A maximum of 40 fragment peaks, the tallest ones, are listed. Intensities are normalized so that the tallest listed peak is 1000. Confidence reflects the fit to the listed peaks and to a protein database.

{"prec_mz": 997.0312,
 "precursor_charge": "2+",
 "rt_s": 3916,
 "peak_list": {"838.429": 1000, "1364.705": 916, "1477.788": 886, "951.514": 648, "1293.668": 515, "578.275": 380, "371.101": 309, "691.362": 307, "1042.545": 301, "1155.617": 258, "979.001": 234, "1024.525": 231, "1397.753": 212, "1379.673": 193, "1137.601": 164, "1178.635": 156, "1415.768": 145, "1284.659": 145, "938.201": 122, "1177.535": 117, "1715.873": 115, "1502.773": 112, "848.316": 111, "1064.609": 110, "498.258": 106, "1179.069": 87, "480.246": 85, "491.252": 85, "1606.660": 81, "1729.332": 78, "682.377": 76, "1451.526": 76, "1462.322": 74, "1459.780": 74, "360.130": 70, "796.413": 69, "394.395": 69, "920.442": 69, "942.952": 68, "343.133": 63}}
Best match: Q[Deamidated]ATTIIADNIIFLSDQTK
Conf.: 0.98
Modified residues: deamidation on Q1 | Elemental formula: C88H145N21O31 | Monoisotopic mass: 1992.0415 Da | Precursor mass error: +3.2 ppm
Fragment assignments: 838.429 (y7), 1364.705 (y12), 1477.788 (y13), 951.514 (y8), 1293.668 (y11), 578.275 (y5), 691.362 (y6), 1042.545 (b10), 1155.617 (b11), 1024.525 (b10-H2O), 1397.753 (b13-H2O), 1137.601 (b11-H2O), 1178.635 (y10), 1415.768 (b13), 1284.659 (b12-H2O), 1064.609 (y9), 498.258 (b5-H2O), 491.252 (y4), 682.377 (b7-H2O), 1459.780 (y13-H2O)

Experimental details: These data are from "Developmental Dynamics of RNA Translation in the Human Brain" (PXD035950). The sample was obtained from Homo sapiens. Size-selected gel bands cut and in-gel trypsin digested; peptides extracted with acetonitrile/formic acid; nano reverse-phase C18 LC (2.6 µm beads, 30 cm) gradient; LTQ Orbitrap Velos Pro data-dependent MS/MS, label-free. Recorded for this sample: material: cerebral cortex; time: adult. Peptides were generated by digestion with trypsin. These are CID spectra acquired on LTQ Orbitrap Velos.